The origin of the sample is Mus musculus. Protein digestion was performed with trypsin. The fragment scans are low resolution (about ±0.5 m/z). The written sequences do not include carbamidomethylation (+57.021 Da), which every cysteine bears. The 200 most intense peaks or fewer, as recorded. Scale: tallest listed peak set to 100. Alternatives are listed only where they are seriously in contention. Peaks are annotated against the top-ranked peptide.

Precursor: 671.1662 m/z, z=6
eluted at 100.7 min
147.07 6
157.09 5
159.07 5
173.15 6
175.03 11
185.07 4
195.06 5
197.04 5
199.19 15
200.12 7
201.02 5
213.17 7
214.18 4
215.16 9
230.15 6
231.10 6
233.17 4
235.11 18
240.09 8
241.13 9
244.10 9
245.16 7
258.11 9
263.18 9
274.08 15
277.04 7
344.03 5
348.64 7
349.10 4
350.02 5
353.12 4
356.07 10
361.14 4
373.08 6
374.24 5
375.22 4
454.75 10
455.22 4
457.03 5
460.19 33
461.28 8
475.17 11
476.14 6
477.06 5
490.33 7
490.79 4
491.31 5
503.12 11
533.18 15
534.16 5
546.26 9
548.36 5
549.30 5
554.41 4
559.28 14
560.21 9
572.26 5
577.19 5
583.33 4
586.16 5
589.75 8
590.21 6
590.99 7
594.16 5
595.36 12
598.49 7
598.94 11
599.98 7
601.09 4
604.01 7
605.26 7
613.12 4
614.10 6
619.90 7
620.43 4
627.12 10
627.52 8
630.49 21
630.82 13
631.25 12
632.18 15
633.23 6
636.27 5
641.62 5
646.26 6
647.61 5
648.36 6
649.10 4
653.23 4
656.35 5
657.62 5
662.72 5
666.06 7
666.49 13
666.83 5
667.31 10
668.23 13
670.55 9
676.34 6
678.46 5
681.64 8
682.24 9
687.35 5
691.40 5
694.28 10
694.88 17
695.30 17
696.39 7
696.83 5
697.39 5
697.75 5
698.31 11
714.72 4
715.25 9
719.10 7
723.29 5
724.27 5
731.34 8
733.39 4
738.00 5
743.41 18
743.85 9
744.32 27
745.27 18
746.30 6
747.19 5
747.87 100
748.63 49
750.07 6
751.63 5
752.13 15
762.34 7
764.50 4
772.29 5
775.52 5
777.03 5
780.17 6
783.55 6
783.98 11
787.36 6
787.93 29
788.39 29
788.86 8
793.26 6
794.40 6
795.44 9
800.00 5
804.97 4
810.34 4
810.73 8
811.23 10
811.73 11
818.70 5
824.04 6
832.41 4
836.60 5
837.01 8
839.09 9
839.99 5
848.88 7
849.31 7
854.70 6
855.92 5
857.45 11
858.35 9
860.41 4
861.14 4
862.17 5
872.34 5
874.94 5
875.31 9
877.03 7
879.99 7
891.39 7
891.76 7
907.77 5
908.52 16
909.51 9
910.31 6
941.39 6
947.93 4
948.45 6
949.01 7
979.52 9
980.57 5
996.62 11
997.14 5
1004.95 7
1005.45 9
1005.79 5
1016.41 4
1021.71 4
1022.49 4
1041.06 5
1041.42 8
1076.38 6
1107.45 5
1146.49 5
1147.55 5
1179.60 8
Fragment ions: 175.03: y(1) +R; 361.14: y(3) +VS; 460.19: y(4) +V; 559.28: y(5) +V; 811.23: y(7) +N[+0.9840]H; 908.52: y(8) +P; 454.75: y(8)^2+; 979.52: y(9) +A; 1107.45: y(10) +Q; 1005.45: y(18)^2+; 258.11: b(2) +QE; 373.08: b(3) +D; 649.10: b(5) +FE; 762.34: b(6) +L; 875.31: b(7) +L; 244.10: y(2)-18; 240.09: b(2)-18; 356.07: b(3)-17; 503.12: b(4)-17; 744.32: b(6)-18; 632.18: b(5)-17 or y(17)^3+; 668.23: parent-18^6+; 461.28: y(4) isotope; 909.51: y(8) isotope; 980.57: y(9) isotope
Suggested sequence: QEDFELLCPDGTRKPVKDFASCHLAQAPN[+0.9840]HVVVSR
Confidence in the match: probable
PTMs: deamidation on N29; Elemental formula: C174H273N51O55S2; Calculated mass: 4020.9575 Da; Cleavages seen: 14 of 34